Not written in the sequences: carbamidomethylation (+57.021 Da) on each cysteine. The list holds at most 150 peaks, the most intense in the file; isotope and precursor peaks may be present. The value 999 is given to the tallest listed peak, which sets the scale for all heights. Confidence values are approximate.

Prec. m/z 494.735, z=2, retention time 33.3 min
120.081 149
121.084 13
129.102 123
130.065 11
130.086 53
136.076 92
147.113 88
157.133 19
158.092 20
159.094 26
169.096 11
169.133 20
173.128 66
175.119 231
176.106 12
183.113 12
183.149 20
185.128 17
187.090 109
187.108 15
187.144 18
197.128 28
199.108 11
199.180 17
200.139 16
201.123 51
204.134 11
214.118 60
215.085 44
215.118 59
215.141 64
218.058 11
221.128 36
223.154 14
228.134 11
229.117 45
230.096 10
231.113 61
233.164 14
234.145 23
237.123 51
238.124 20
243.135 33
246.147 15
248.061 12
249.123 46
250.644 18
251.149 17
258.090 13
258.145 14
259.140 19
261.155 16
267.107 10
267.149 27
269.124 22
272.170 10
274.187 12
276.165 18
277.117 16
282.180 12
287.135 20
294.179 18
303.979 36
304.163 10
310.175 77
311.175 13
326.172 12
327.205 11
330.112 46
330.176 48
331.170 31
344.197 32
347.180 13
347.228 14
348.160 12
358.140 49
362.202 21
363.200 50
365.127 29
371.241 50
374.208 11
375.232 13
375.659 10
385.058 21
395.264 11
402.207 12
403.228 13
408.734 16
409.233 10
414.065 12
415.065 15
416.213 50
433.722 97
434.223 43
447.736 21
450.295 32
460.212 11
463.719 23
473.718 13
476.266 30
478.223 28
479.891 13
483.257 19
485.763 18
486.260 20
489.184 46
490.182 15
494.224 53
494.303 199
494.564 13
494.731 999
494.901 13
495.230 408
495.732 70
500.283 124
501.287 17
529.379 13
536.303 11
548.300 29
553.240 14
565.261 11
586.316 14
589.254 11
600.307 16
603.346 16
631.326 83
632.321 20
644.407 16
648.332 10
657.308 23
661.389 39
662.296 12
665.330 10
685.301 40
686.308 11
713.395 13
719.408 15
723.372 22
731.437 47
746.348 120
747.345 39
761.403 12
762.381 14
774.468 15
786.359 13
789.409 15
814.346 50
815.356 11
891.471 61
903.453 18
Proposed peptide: no confident match
Neutral mass: 987.455 Da

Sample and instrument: The analysed material came from Homo sapiens. Recorded for this sample: strain: RD cell line; EV-A71 strain H; material: cells; medium: DMEM with 2% FBS; treatment: EV-A71 infection + Pien Tze Huang; dose: 20 µg/mL Pien Tze Huang; MOI 0.01; time: 24 h. Digestion protease: trypsin. Spectra from Q Exactive HF, fragmentation method HCD.